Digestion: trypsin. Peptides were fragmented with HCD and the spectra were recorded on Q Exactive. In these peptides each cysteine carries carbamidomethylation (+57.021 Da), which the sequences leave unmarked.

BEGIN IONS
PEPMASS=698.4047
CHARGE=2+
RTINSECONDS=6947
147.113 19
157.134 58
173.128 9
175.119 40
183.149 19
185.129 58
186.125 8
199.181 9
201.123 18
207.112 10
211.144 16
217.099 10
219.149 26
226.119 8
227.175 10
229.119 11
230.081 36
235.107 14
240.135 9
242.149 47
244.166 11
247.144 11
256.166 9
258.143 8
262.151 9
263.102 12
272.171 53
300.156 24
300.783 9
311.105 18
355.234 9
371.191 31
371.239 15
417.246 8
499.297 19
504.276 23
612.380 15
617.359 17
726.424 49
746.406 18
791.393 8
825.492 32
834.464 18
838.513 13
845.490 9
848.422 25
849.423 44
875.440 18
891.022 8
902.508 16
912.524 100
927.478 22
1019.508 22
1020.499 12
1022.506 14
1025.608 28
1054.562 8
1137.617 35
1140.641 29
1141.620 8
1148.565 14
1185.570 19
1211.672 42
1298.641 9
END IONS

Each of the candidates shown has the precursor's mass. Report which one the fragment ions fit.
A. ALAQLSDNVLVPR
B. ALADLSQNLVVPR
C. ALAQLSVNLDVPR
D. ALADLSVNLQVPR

Best fit: D
Matching b and y ions: 7 for A, 11 for B, 7 for C and 14 for D.

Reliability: 0.99
What each peak is: {"y1 +R": 175.119, "y2 +P": 272.171, "y3 +V": 371.239, "y4 +Q": 499.297, "y5 +L": 612.380, "y6 +N": 726.424, "y7 +V": 825.492, "y8 +S": 912.524, "y9 +L": 1025.608, "y10 +D": 1140.641, "y11 +A": 1211.672, "b2 +AL": 185.129, "b3 +A": 256.166, "b4 +D": 371.191, "a2": 157.134, "internal LS-CO": 173.128, "internal LS": 201.123, "internal DL": 229.119, "internal LQ": 242.149, "internal LAD": 300.156}